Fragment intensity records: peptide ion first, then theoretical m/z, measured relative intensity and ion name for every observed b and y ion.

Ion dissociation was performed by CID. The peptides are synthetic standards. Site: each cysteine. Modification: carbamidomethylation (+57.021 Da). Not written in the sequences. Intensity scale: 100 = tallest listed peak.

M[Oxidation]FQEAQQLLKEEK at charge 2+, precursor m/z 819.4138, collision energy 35
276.16 (29%) <y2>; 405.20 (57%) <y3>; 423.17 (57%) <b3>; 533.29 (100%) <y4>; 552.21 (29%) <b4>; 623.25 (14%) <b5>; 646.38 (57%) <y5>; 672.36 (29%) <y11^2+>; 745.90 (29%) <y12^2+>; 746.36 (43%) <b12^2+>;
751.31 (14%) <b6>; 759.46 (71%) <y6>; 879.37 (14%) <b7>; 887.52 (43%) <y7>; 992.45 (43%) <b8>; 1015.58 (57%) <y8>; 1086.62 (100%) <y9>; 1105.53 (71%) <b9>; 1215.66 (71%) <y10>; 1343.72 (29%) <y11>;
1362.67 (57%) <b11>; 1491.71 (43%) <b12>

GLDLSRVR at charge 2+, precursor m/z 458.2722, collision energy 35
171.11 (5%) <b2>; 175.12 (11%) <y1>; 259.16 (2%) <y4^2+>; 274.19 (4%) <y2>; 286.14 (10%) <b3>; 315.71 (100%) <y5^2+>; 371.22 (3%) <b7^2+>; 373.22 (13%) <y6^2+>; 399.22 (1%) <b4>; 430.29 (5%) <y3>;
517.32 (5%) <y4>; 630.40 (2%) <y5>; 642.36 (8%) <b6>; 741.43 (14%) <b7>; 745.43 (3%) <y6>

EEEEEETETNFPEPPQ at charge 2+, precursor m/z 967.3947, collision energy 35
341.18 (54%) <y3>; 388.14 (3%) <b3>; 517.18 (3%) <b4>; 567.28 (43%) <y5>; 646.22 (6%) <b5>; 714.35 (67%) <y6>; 775.26 (23%) <b6>; 828.39 (17%) <y7>; 876.31 (17%) <b7>; 929.44 (100%) <y8>;
1005.35 (71%) <b8>; 1058.48 (19%) <y9>; 1106.40 (15%) <b9>; 1159.53 (38%) <y10>; 1220.44 (41%) <b10>; 1288.57 (10%) <y11>; 1367.51 (50%) <b11>; 1417.61 (5%) <y12>; 1464.56 (1%) <b12>; 1546.65 (1%) <y13>;
1593.61 (54%) <b13>; 1690.66 (2%) <b14>; 1787.71 (2%) <b15>

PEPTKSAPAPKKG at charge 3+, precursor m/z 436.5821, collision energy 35
204.13 (2%) <y2>; 227.10 (10%) <b2>; 299.19 (8%) <y6^2+>; 356.19 (3%) <b7^2+>; 378.22 (1%) <y8^2+>; 404.71 (2%) <b8^2+>; 425.20 (4%) <b4>; 442.27 (1%) <y9^2+>; 500.32 (1%) <y5>; 541.32 (100%) <y11^2+>;
552.81 (1%) <b11^2+>; 553.30 (2%) <b5>; 597.37 (10%) <y6>; 605.84 (2%) <y12^2+>; 711.37 (2%) <b7>; 755.44 (2%) <y8>; 879.46 (1%) <b9>

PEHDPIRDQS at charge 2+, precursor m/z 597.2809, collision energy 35
227.10 (11%) <b2>; 309.66 (1%) <y5^2+>; 345.17 (2%) <b6^2+>; 349.14 (8%) <y3>; 364.16 (3%) <b3>; 415.70 (2%) <y7^2+>; 423.22 (5%) <b7^2+>; 479.19 (48%) <b4>; 480.73 (18%) <b8^2+>; 484.23 (73%) <y8^2+>;
505.24 (4%) <y4>; 544.76 (36%) <b9^2+>; 548.75 (4%) <y9^2+>; 576.24 (13%) <b5>; 689.33 (5%) <b6>; 715.37 (100%) <y6>; 830.40 (20%) <y7>; 845.43 (3%) <b7>; 960.45 (13%) <b8>; 967.46 (14%) <y8>

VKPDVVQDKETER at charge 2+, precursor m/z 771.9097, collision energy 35
405.21 (2%) <y3>; 440.25 (1%) <b4>; 534.25 (2%) <y4>; 539.32 (1%) <b5>; 552.29 (9%) <y9^2+>; 638.39 (2%) <b6>; 658.33 (100%) <y11^2+>; 662.35 (9%) <y5>; 722.38 (5%) <y12^2+>; 881.47 (7%) <b8>;
905.43 (5%) <y7>; 1004.50 (6%) <y8>; 1103.57 (5%) <y9>; 1315.65 (12%) <y11>

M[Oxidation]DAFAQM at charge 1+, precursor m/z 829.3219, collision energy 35
263.07 (7%) <b2>; 278.12 (3%) <y2>; 334.11 (26%) <b3>; 349.15 (4%) <y3>; 481.18 (36%) <b4>; 496.22 (16%) <y4>; 552.21 (63%) <b5>; 567.26 (8%) <y5>; 680.27 (100%) <b6>; 682.29 (4%) <y6>

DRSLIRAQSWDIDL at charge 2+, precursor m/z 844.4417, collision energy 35
514.29 (1%) <b9^2+>; 585.34 (2%) <b5>; 607.33 (17%) <b10^2+>; 608.82 (2%) <y10^2+>; 664.84 (89%) <b11^2+>; 721.38 (18%) <b12^2+>; 741.44 (4%) <b6>; 748.35 (1%) <y6>; 778.89 (100%) <b13^2+>; 786.93 (48%) <y13^2+>;
812.47 (5%) <b7>; 1216.63 (1%) <y10>; 1416.75 (2%) <y12>